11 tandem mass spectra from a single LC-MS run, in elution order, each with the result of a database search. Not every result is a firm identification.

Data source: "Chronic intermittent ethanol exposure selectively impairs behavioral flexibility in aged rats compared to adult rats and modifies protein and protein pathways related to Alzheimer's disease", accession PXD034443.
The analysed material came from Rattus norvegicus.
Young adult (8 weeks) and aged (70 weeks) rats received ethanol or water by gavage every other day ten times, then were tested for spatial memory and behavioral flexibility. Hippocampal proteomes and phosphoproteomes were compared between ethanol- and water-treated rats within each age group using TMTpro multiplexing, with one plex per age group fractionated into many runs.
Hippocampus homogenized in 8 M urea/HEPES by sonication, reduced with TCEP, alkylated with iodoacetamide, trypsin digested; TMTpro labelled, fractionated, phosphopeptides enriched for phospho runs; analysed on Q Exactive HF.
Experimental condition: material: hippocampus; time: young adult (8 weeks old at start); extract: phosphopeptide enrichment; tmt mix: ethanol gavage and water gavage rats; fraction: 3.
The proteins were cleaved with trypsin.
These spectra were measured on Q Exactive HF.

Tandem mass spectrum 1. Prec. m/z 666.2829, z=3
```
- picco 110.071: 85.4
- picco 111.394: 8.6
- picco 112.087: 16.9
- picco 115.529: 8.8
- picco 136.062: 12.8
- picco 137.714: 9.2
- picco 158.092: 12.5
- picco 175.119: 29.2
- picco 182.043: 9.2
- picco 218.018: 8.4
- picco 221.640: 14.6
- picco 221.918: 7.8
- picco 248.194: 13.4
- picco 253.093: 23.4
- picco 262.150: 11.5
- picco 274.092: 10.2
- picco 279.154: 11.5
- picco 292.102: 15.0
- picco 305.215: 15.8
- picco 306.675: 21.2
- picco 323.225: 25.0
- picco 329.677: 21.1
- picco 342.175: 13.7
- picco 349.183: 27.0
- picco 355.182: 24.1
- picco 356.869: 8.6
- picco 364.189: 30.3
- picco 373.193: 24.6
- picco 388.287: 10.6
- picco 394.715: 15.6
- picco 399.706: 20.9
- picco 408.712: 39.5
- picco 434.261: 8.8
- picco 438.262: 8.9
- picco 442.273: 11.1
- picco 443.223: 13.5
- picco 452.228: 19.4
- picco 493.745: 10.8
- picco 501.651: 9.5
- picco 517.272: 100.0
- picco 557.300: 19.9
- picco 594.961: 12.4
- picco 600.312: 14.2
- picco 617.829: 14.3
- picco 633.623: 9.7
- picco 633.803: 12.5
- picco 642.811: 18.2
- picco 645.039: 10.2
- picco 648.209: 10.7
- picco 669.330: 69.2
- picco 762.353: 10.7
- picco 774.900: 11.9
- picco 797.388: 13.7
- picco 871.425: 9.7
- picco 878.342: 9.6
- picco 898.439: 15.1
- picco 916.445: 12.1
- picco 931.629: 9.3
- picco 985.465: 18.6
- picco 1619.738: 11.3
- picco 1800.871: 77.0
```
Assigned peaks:
| m/z | ion |
|---|---|
| 175.12 | y1 |
| 262.15 | y2 |
| 349.18 | y3 |
| 517.27 | y5 |
| 442.27 | b1 |
| 221.64 | b1²⁺ |
| 557.30 | b2 |
| 279.15 | b2²⁺ |
| 329.68 | b3²⁺ |
| 373.19 | b4²⁺ |
| 408.71 | b5²⁺ |
| 158.09 | y1-NH3 |
| 600.31 | y6-H3PO4 |
| 916.45 | y9-H3PO4 |
| 364.19 | b4-H2O²⁺ |
| 399.71 | b5-H2O²⁺ |
| 443.22 | b6-H3PO4²⁺ |
| 493.75 | b7-H3PO4²⁺ |
| 633.62 | prec-H3PO4³⁺ |
| 110.07 | H immonium |
| 112.09 | R-NH3 immonium |
| 305.22 | tag ion |
Sequence: [TMTpro]-HDTSAS[Phospho]TQST[Phospho]PASSR
Confidence in the match: 50%
Lower-ranked matches: [TMTpro]-HDTS[Phospho]ASTQST[Phospho]PASSR (40%)
Source protein: Spectrin beta chain (Sptbn1, A6JQC5) | Location: 2310-2324

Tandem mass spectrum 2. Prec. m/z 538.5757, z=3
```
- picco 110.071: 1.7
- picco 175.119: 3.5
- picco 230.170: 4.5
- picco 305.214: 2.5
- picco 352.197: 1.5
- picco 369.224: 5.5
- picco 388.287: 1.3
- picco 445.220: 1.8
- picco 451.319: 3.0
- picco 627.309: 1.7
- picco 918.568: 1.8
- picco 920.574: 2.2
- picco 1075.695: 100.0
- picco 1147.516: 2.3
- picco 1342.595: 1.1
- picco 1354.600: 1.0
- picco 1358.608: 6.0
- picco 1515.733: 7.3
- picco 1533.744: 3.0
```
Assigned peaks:
| m/z | ion |
|---|---|
| 175.12 | y1 |
| 369.22 | y3 |
| 627.31 | y5 |
| 352.20 | y3-NH3 |
| 445.22 | b5-H3PO4²⁺ |
| 1147.52 | b7-H3PO4 |
| 305.21 | tag ion |
Sequence: [TMTpro]-RDES[Phospho]DEEPPR
Confidence in the match: 90%
Lower-ranked matches: none found
Intensity explained: 12% | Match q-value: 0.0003 | Source protein: KIAA1671 homolog (Kiaa1671, A0A0G2JZ88) | Location: 1664-1673

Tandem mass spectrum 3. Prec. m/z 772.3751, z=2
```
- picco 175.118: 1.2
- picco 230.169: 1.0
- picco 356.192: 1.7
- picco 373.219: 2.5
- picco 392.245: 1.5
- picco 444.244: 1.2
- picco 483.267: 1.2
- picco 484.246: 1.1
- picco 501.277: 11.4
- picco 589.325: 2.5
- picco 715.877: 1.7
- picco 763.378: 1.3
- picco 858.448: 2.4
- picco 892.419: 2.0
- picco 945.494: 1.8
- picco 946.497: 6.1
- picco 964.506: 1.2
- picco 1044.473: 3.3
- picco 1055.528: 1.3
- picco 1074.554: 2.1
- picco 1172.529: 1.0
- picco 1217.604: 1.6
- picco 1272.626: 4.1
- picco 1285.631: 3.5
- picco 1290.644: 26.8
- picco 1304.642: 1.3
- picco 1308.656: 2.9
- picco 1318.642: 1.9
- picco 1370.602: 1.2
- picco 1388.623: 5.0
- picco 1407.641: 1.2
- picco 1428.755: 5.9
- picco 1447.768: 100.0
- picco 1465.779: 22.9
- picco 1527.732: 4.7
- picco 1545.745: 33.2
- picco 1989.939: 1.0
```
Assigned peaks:
| m/z | ion |
|---|---|
| 175.12 | y1 |
| 373.22 | y3 |
| 501.28 | y4 |
| 392.25 | b1 |
| 356.19 | y3-NH3 |
| 483.27 | y4-H2O |
| 484.25 | y4-NH3 |
| 589.33 | b3-H3PO4 |
| 945.49 | b6-H3PO4 |
| 763.38 | prec-H2O²⁺ |
Sequence: [TMTpro]-SQS[Phospho]LQDQPTR
Confidence in the match: 80%
Lower-ranked matches: [TMTpro]-S[Phospho]QSLQDQPTR (10%)
Source protein: Misshapen-like kinase 1 (Mink1, F1LP90) | Location: 600-609

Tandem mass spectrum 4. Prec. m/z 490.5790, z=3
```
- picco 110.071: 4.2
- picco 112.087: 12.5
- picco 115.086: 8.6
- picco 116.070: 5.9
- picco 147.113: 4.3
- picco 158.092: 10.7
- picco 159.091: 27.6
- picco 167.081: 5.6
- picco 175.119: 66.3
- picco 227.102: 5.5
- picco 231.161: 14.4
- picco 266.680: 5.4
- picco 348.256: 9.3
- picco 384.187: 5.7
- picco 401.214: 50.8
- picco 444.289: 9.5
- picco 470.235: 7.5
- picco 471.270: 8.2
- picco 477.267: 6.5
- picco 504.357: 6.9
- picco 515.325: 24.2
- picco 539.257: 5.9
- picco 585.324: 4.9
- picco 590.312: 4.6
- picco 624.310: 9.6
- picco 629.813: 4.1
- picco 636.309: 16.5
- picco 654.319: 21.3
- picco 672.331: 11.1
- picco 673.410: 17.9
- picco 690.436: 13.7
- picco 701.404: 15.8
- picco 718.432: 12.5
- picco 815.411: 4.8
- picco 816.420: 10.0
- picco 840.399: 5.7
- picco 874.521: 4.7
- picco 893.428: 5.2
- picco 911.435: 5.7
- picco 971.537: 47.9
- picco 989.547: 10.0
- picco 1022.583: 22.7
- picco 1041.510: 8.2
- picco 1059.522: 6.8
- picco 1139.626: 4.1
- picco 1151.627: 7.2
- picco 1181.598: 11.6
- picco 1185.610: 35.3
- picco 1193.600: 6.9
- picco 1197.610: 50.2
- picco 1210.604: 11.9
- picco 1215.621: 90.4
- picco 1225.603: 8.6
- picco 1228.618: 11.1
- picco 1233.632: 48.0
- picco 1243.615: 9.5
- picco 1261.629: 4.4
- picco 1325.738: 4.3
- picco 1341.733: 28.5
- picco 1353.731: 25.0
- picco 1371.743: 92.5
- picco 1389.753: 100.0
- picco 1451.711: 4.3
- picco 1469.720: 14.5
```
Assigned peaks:
| m/z | ion |
|---|---|
| 175.12 | y1 |
| 401.21 | y3 |
| 231.16 | b1²⁺ |
| 266.68 | b2²⁺ |
| 718.43 | b3 |
| 158.09 | y1-NH3 |
| 384.19 | y3-NH3 |
| 470.24 | y4-H3PO4 |
| 654.32 | y6-H3PO4 |
| 840.40 | y7-H3PO4 |
| 911.44 | y8-H3PO4 |
| 515.33 | b2-NH3 |
| 701.40 | b3-NH3 |
| 971.54 | b6-H3PO4 |
| 504.36 | a2 |
| 690.44 | a3 |
| 1469.72 | prec |
| 112.09 | R-NH3 immonium |
| 159.09 | W immonium |
Sequence: [TMTpro]-RAWPSS[Phospho]PER
Confidence in the match: 95%
Lower-ranked matches: none found
Intensity explained: 32% | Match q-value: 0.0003 | Source protein: Voltage-dependent P/Q-type calcium channel subunit alpha-1A (Cacna1a, P54282) | Location: 862-870

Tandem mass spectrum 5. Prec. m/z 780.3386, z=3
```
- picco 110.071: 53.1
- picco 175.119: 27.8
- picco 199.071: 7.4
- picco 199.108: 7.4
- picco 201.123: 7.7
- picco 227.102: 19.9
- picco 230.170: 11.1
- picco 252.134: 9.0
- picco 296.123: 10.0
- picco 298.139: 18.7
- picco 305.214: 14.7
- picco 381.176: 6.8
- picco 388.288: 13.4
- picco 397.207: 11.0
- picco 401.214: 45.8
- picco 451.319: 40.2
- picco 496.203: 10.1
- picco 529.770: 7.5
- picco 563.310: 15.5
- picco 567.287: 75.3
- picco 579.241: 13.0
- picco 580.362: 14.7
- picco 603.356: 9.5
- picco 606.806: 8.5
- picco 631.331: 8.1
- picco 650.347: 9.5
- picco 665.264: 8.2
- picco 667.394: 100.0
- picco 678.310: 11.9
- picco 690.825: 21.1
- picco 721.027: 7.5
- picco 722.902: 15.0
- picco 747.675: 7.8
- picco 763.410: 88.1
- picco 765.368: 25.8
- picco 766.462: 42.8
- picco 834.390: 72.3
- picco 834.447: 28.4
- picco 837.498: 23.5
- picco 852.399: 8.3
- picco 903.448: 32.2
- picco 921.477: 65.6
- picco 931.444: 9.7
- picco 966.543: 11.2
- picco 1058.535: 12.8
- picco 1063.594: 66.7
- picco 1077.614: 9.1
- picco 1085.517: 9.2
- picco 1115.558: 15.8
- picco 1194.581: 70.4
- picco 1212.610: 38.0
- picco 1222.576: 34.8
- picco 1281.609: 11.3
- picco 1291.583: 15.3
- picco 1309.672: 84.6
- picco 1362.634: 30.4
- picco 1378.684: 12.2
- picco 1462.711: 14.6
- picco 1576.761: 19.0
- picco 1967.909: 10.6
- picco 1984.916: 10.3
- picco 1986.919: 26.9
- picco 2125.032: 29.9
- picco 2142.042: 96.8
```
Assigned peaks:
| m/z | ion |
|---|---|
| 175.12 | y1 |
| 401.21 | y3 |
| 665.26 | y5 |
| 563.31 | b3 |
| 650.35 | b4 |
| 765.37 | b5 |
| 567.29 | y5-H3PO4 |
| 763.41 | y7-H3PO4 |
| 834.45 | y8-H3PO4 |
| 921.48 | y9-H3PO4 |
| 1058.54 | y10-H3PO4 |
| 529.77 | y10-H3PO4²⁺ |
| 1115.56 | y11-H3PO4 |
| 1212.61 | y12-H3PO4 |
| 606.81 | y12-H3PO4²⁺ |
| 1309.67 | y13-H3PO4 |
| 834.39 | b6-H3PO4 |
| 931.44 | b7-H3PO4 |
| 1085.52 | b9-H3PO4 |
| 1222.58 | b10-H3PO4 |
| 690.83 | b12-H3PO4²⁺ |
| 1576.76 | b14-H3PO4 |
| 747.68 | prec-H3PO4³⁺ |
| 199.11 | internal-PE-CO |
| 227.10 | internal-PE |
| 252.13 | internal-PPG |
| 110.07 | H immonium |
| 305.21 | tag ion |
Sequence: [TMTpro]-GSNSDS[Phospho]PPGHSAPVPS[Phospho]PER
Confidence in the match: 99%
Lower-ranked matches: none found
Intensity explained: 50% | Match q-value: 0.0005 | Source protein: Ankyrin repeat domain 63 (Ankrd63, A0A8I6AAG2) | Location: 188-206

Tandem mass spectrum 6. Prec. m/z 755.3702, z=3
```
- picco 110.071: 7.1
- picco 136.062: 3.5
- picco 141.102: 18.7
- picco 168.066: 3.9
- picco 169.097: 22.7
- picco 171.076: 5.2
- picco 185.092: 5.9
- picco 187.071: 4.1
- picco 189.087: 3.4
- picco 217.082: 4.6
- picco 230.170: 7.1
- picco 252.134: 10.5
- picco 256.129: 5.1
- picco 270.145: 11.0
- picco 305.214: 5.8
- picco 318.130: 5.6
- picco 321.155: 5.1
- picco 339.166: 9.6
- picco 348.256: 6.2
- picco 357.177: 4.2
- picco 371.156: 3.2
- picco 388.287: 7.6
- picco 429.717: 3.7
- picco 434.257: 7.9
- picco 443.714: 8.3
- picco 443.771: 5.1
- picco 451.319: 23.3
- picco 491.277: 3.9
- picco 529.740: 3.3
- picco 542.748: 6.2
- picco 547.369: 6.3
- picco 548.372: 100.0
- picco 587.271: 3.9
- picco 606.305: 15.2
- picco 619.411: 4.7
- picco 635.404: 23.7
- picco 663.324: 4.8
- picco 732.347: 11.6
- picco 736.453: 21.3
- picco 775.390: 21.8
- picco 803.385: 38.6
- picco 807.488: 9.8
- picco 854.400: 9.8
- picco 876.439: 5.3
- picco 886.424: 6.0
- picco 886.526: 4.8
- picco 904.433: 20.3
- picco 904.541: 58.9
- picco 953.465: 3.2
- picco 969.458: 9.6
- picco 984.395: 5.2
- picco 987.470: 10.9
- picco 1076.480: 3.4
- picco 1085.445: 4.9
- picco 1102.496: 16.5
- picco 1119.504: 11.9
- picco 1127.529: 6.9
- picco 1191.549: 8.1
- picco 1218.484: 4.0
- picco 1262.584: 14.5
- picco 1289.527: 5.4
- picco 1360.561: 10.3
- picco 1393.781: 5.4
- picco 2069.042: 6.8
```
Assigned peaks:
| m/z | ion |
|---|---|
| 451.32 | y1 |
| 548.37 | y2 |
| 635.40 | y3 |
| 736.45 | y4 |
| 807.49 | y5 |
| 904.54 | y6 |
| 434.26 | b1 |
| 491.28 | b2 |
| 606.31 | b3 |
| 663.32 | b4 |
| 1218.48 | b9 |
| 1289.53 | b10 |
| 1360.56 | b11 |
| 886.53 | y6-H2O |
| 443.77 | y6-H2O²⁺ |
| 732.35 | b5-H3PO4 |
| 803.39 | b6-H3PO4 |
| 904.43 | b7-H3PO4 |
| 984.40 | b7-H2O |
| 1085.45 | b8-H2O |
| 1191.55 | b10-H3PO4 |
| 1262.58 | b11-H3PO4 |
| 141.10 | internal-AP-CO |
| 169.10 | internal-AP |
| 171.08 | internal-TS-H2O |
| 185.09 | internal-SP |
| 187.07 | internal-DA |
| 189.09 | internal-TS |
| 217.08 | internal-TD |
| 252.13 | internal-PAT-H2O |
| 270.15 | internal-PAT |
| 318.13 | internal-TTD |
| 357.18 | internal-PATS |
| 305.21 | tag ion |
Sequence: [TMTpro]-EGDGS[Phospho]ATTDAAPATSPK[TMTpro]
Confidence in the match: 98%
Lower-ranked matches: none found
Intensity explained: 70% | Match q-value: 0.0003 | Source protein: Neuromodulin (Gap43, P07936) | Location: 82-98

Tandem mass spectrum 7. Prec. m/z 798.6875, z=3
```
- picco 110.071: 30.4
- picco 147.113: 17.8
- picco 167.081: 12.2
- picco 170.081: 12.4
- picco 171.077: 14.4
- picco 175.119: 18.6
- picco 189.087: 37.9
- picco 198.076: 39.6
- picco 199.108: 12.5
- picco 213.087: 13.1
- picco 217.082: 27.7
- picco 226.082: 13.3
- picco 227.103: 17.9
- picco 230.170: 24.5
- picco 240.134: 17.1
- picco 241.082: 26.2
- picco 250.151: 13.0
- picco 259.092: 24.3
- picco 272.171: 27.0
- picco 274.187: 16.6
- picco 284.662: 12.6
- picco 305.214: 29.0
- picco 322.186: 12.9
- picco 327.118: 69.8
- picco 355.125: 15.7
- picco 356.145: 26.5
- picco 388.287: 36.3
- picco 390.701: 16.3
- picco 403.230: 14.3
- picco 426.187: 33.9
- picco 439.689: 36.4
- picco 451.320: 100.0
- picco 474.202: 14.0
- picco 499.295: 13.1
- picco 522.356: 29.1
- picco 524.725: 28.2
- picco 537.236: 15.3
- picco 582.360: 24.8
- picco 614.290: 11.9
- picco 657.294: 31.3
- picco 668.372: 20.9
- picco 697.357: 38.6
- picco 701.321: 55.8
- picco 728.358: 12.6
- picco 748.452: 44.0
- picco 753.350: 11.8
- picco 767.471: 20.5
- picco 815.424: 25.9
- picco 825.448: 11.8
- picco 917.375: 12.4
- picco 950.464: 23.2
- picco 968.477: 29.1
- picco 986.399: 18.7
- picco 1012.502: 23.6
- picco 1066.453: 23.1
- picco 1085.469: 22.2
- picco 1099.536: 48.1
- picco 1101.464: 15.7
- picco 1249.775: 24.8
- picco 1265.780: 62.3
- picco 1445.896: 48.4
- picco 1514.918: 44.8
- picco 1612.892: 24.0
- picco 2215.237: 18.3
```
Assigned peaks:
| m/z | ion |
|---|---|
| 175.12 | y1 |
| 274.19 | y2 |
| 403.23 | y3 |
| 815.42 | y7 |
| 499.30 | b2 |
| 250.15 | b2²⁺ |
| 1012.50 | y9-H3PO4 |
| 1099.54 | y10-H3PO4 |
| 284.66 | b3-H3PO4²⁺ |
| 697.36 | b4-H3PO4 |
| 439.69 | b5-H2O²⁺ |
| 1066.45 | b7-H2O |
| 1101.46 | b17-H2O²⁺ |
| 110.07 | H immonium |
| 305.21 | tag ion |
Sequence: [TMTpro]-GHS[Phospho]ETSTLSS[Phospho]QPSIDEVR
Confidence in the match: 75%
Lower-ranked matches: [TMTpro]-GHS[Phospho]ETSTLS[Phospho]SQPSIDEVR (10%); [TMTpro]-GHS[Phospho]ETSTLSSQPS[Phospho]IDEVR (5%)

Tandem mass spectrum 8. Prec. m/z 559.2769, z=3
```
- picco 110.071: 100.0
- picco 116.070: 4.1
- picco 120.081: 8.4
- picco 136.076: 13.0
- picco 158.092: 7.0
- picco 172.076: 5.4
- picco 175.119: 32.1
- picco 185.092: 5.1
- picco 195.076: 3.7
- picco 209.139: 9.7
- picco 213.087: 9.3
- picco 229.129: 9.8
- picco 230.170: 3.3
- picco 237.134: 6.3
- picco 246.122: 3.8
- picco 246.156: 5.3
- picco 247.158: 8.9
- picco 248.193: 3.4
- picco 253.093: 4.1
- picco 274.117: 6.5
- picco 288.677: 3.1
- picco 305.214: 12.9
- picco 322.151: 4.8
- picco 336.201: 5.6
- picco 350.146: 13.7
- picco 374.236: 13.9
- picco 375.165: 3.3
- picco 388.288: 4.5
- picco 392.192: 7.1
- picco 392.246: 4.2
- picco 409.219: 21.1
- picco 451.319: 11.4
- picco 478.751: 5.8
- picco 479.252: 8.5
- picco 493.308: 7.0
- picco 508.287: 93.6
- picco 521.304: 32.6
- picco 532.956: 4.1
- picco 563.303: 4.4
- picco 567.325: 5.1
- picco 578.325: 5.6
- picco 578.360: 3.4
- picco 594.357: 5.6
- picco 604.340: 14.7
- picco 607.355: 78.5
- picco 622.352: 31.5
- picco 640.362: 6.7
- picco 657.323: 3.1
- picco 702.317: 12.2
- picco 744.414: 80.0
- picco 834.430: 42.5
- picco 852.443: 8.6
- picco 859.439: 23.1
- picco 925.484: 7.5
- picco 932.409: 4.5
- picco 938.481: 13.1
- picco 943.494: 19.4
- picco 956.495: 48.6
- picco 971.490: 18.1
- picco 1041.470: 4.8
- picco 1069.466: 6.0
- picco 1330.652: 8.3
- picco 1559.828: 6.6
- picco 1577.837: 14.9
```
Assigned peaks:
| m/z | ion |
|---|---|
| 175.12 | y1 |
| 246.16 | y2 |
| 409.22 | y3 |
| 508.29 | y4 |
| 607.36 | y5 |
| 744.41 | y6 |
| 859.44 | y7 |
| 956.50 | y8 |
| 478.75 | y8²⁺ |
| 932.41 | b5 |
| 1069.47 | b6 |
| 158.09 | y1-NH3 |
| 229.13 | y2-NH3 |
| 392.19 | y3-NH3 |
| 938.48 | y8-H2O |
| 521.30 | b2-H3PO4 |
| 622.35 | b3-H3PO4 |
| 702.32 | b3-H2O |
| 834.43 | b5-H3PO4 |
| 971.49 | b6-H3PO4 |
| 1041.47 | a6 |
| 185.09 | internal-PD-CO |
| 209.14 | internal-HV-CO |
| 213.09 | internal-PD |
| 237.13 | internal-HV |
| 253.09 | internal-DH |
| 336.20 | internal-HVV |
| 350.15 | internal-PDH |
| 110.07 | H immonium |
| 120.08 | F immonium |
| 136.08 | Y immonium |
| 305.21 | tag ion |
Sequence: [TMTpro]-S[Phospho]FTPDHVVYAR
Confidence in the match: 50%
Lower-ranked matches: [TMTpro]-SFT[Phospho]PDHVVYAR (45%)
Source protein: Caveolae-associated protein 1 (Cavin1, P85125) | Location: 302-312

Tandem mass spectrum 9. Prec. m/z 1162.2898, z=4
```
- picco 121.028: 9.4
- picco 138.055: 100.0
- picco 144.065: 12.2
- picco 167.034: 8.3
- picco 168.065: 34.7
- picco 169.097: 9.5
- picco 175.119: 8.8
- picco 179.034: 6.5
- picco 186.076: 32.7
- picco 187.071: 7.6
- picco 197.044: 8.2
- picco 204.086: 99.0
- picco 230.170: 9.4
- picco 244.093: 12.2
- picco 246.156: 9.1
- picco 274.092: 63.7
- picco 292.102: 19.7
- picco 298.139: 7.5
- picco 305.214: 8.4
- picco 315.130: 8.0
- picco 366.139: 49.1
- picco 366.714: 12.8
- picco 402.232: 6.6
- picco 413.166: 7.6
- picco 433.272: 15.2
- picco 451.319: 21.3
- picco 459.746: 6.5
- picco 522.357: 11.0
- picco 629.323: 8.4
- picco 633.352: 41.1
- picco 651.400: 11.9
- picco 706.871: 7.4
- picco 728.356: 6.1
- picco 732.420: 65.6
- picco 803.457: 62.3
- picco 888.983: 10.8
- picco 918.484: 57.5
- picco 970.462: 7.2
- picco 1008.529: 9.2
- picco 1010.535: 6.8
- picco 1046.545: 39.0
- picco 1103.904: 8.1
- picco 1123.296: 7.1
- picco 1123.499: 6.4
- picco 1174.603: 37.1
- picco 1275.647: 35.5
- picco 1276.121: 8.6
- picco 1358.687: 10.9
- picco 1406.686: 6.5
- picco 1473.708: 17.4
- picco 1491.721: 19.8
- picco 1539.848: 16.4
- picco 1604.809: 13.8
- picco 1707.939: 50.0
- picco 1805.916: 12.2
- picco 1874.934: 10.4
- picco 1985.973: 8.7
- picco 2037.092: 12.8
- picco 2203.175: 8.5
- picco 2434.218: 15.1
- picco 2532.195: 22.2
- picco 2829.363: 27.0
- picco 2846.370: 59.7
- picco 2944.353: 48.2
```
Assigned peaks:
| m/z | ion |
|---|---|
| 451.32 | y1 |
| 522.36 | y2 |
| 651.40 | y3 |
| 1805.92 | y10 |
| 433.27 | b1 |
| 633.35 | b3 |
| 732.42 | b4 |
| 803.46 | b5 |
| 918.48 | b6 |
| 1046.55 | b7 |
| 1174.60 | b8 |
| 1275.65 | b9 |
| 1491.72 | b11 |
| 1604.81 | b12 |
| 1539.85 | y8-H3PO4 |
| 1707.94 | y10-H3PO4 |
| 1874.93 | y11-H3PO4 |
| 2944.35 | y21-H3PO4 |
| 1358.69 | b10-H2O |
| 1473.71 | b11-H2O |
| 169.10 | internal-PA |
| 187.07 | internal-AD |
| 244.09 | internal-DQ |
| 298.14 | internal-PAE |
| 315.13 | internal-ADQ |
| 305.21 | tag ion |
Sequence: [TMTpro]-QAEVADQQTTDLPAENGETENQS[Phospho]PAS[Phospho]EEEK[TMTpro]EAK[TMTpro]
Confidence in the match: 95%
Lower-ranked matches: none found
Intensity explained: 46% | Source protein: High-mobility group nucleosome binding domain 1 (Hmgn1, Q5U1W8) | Location: 62-94

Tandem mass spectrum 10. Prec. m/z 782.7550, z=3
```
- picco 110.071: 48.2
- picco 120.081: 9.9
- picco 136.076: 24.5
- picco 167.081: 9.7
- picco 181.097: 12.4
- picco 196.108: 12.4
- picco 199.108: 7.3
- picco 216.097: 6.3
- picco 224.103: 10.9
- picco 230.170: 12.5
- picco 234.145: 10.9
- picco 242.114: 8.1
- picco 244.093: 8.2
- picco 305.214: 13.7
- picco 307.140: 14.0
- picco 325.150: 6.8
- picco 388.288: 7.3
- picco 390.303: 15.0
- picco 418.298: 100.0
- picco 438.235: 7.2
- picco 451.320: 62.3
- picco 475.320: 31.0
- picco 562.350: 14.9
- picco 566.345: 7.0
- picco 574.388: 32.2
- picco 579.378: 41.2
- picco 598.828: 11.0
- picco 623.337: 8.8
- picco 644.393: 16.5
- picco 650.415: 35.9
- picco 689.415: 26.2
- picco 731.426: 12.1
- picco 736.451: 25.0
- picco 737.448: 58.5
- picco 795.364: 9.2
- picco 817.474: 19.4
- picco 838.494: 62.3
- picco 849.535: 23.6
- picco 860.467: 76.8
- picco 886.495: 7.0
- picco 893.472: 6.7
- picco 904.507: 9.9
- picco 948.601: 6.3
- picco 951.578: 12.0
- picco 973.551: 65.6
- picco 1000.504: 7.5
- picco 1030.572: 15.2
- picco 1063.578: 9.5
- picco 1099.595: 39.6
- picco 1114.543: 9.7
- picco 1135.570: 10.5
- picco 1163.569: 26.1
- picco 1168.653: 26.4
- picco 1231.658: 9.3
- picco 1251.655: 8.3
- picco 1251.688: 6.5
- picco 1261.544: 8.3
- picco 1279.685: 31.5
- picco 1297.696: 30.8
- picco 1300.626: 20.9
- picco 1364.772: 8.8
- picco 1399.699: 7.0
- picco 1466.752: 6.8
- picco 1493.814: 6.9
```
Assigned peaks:
| m/z | ion |
|---|---|
| 451.32 | y1 |
| 579.38 | y2 |
| 650.42 | y3 |
| 737.45 | y4 |
| 838.49 | y5 |
| 951.58 | y6 |
| 418.30 | b1 |
| 644.39 | b3 |
| 731.43 | b4 |
| 860.47 | b5 |
| 973.55 | b6 |
| 1030.57 | b7 |
| 562.35 | y2-NH3 |
| 1099.60 | b8-H3PO4 |
| 1297.70 | b10-H3PO4 |
| 390.30 | a1 |
| 181.10 | internal-PT-H2O |
| 199.11 | internal-PT |
| 305.21 | tag ion |
Sequence: [TMTpro]-IPESELGS[Phospho]PTLTSAQK[TMTpro]
Confidence in the match: 98%
Lower-ranked matches: none found
Intensity explained: 53% | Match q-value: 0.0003 | Source protein: Protein TANC2 (Tanc2, A0A8L2R2A4) | Location: 121-136

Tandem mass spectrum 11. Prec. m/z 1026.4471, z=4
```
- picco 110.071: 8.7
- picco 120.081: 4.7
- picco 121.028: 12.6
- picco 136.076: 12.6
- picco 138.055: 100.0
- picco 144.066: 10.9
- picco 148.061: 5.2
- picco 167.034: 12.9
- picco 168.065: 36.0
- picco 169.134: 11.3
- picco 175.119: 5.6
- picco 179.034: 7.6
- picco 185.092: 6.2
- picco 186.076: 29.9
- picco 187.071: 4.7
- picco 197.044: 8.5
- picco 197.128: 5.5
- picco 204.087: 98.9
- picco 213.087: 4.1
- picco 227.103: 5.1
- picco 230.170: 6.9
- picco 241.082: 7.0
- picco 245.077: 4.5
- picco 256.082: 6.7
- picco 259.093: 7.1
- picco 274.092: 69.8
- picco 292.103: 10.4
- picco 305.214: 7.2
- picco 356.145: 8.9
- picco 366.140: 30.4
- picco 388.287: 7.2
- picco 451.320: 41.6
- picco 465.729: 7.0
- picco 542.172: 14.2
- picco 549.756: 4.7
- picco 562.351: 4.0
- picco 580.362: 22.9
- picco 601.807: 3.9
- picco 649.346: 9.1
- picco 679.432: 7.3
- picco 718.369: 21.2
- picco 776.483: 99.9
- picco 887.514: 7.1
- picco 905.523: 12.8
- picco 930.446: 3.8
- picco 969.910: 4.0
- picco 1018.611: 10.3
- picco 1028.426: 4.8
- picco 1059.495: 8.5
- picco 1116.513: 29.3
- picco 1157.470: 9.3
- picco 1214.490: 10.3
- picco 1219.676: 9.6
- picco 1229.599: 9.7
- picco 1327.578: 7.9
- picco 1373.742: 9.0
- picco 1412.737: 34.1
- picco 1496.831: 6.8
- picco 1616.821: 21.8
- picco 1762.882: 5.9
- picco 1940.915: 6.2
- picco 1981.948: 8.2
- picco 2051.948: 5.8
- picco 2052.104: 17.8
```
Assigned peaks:
| m/z | ion |
|---|---|
| 451.32 | y1 |
| 580.36 | y2 |
| 679.43 | y3 |
| 776.48 | y4 |
| 905.52 | y5 |
| 1018.61 | y6 |
| 1373.74 | y9 |
| 649.35 | b4 |
| 1028.43 | b7 |
| 1157.47 | b8 |
| 1214.49 | b9 |
| 1327.58 | b10 |
| 562.35 | y2-H2O |
| 887.51 | y5-H2O |
| 718.37 | b5-H3PO4 |
| 930.45 | b7-H3PO4 |
| 1059.50 | b8-H3PO4 |
| 1116.51 | b9-H3PO4 |
| 1229.60 | b10-H3PO4 |
| 356.15 | internal-PEE |
| 305.21 | tag ion |
Sequence: [TMTpro]-GSAES[Phospho]PDEGITTTEGEGEC[Carbamidomethyl]EQT[Phospho]PEELEPVEK[TMTpro]
Confidence in the match: 45%
Lower-ranked matches: [TMTpro]-GSAES[Phospho]PDEGITT[Phospho]TEGEGEC[Carbamidomethyl]EQTPEELEPVEK[TMTpro] (15%); [TMTpro]-GSAES[Phospho]PDEGITTT[Phospho]EGEGEC[Carbamidomethyl]EQTPEELEPVEK[TMTpro] (15%); [TMTpro]-GSAES[Phospho]PDEGIT[Phospho]TTEGEGEC[Carbamidomethyl]EQTPEELEPVEK[TMTpro] (15%)
Source protein: Microtubule-associated protein 1B (Map1b, P15205) | Location: 880-910